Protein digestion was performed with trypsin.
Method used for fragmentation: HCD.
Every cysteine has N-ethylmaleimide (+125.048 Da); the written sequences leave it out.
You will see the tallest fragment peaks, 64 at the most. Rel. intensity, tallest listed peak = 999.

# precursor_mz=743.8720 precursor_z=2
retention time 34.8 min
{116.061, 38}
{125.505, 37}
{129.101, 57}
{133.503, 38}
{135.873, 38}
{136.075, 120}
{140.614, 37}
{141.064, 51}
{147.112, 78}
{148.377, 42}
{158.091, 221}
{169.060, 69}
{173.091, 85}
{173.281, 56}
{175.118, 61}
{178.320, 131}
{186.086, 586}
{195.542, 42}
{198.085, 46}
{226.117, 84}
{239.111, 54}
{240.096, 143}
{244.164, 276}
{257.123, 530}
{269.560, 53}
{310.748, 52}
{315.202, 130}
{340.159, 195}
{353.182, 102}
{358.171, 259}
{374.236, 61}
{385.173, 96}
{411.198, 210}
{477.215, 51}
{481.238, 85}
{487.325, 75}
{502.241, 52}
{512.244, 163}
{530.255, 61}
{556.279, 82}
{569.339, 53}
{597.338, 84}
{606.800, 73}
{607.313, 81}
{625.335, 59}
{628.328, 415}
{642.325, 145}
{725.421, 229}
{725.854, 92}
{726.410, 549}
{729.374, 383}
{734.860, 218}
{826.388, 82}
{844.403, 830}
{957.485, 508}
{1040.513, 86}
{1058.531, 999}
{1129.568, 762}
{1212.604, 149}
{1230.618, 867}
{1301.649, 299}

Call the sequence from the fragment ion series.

Neutral precursor mass: 1485.729 Da, from m/z 743.8720 at charge 2+.

y ions read from the C-terminal end; the starting point is water plus a proton (19.018):
y1 147.112: +128.094 = K
y2 244.164: +97.052 = P
y3 315.202: +71.038 = A
y? 628.328: +313.126 = an unassigned stretch
y? 729.374: +101.046 = T
y? 844.403: +115.029 = D
y? 957.485: +113.082 = L/I
y? 1058.531: +101.046 = T
y? 1129.568: +71.037 = A
y? 1230.618: +101.050 = T
y? 1301.649: +71.031 = A
The last y ion falls 185.09 short of MH+, which corresponds to perhaps A + N, or G + Q (order unknown)

b series, read from the N-terminus, starting from a proton (1.007):
b2 186.086: +185.079 = perhaps A + N, or G + Q (order unknown)
b3 257.123: +71.037 = A
b4 358.171: +101.048 = T
b6 530.255: +172.084 = perhaps A + T (order unknown)

What the steps support is [185.079 Da]ATATLDT[313.126 Da]APK; they leave the rest open. Any L could be I.

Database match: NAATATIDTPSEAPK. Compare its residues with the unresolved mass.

185.079 Da is NA, whose residues add up to 185.080.
313.126 Da is PSE, whose residues add up to 313.127.
Calculated mass 1485.731 Da; observed 1485.729 Da.

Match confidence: secure, 99%
Fragment ions: {"y1": 147.112, "y2": 244.164, "y3": 315.202, "y6": 628.328, "y7": 729.374, "y8": 844.403, "y9": 957.485, "y10": 1058.531, "y11": 1129.568, "y12": 1230.618, "y13": 1301.649, "b2": 186.086, "b3": 257.123, "b4": 358.171, "b6": 530.255, "y1-H2O": 129.101, "y8-H2O": 826.388, "y10-H2O": 1040.513, "y11-H2O++": 556.279, "y12-H2O": 1212.604, "y12-H2O++": 606.800, "y13-H2O++": 642.325, "b2-NH3": 169.060, "b3-H2O": 239.111, "b3-NH3": 240.096, "b4-H2O": 340.159, "b5-H2O": 411.198, "b6-H2O": 512.244, "b7-H2O": 625.335, "a2": 158.091, "parent-H2O++": 734.860, "internal AT": 173.091, "internal PSEA": 385.173}